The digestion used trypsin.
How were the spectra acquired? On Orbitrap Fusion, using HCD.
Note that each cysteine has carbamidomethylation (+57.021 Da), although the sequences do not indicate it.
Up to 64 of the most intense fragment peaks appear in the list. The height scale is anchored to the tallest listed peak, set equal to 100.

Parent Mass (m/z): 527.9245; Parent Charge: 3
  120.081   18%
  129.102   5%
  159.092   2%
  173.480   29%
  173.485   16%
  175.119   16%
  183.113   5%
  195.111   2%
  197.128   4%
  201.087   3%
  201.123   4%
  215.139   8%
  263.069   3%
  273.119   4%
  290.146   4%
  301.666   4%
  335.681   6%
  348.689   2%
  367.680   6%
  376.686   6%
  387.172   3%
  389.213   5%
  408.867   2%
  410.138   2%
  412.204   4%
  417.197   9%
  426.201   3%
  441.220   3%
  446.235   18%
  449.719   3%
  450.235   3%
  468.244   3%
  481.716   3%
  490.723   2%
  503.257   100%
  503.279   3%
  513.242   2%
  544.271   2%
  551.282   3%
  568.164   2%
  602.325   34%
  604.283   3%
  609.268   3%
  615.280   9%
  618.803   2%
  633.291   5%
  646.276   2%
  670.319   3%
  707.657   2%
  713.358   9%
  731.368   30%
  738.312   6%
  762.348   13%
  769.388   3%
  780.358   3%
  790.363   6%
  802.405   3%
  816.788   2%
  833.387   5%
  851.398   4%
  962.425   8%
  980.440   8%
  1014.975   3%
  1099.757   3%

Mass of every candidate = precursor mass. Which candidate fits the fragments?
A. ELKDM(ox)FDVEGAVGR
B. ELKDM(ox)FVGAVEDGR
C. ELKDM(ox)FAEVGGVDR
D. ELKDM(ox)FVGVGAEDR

Answer: C
Matches (b and y ions) = 5 for A, 5 for B, 17 for C and 6 for D.

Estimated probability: 0.99
Interpreted peaks:
175.119  y1
290.146  y2
389.213  y3
195.111  y3(2+)
446.235  y4
503.257  y5
602.325  y6
301.666  y6(2+)
731.368  y7
802.405  y8
670.319  y12(2+)
633.291  b5
780.358  b6
851.398  b7
426.201  b7(2+)
980.440  b8
490.723  b8(2+)
273.119  y2-NH3
713.358  y7-H2O
468.244  b4-H2O
615.280  b5-H2O
762.348  b6-H2O
833.387  b7-H2O
417.197  b7-H2O(2+)
962.425  b8-H2O
481.716  b8-H2O(2+)
215.139  a2
201.087  int. AE
263.069  int. DM(ox)
410.138  int. DM(ox)F
120.081  imm(F)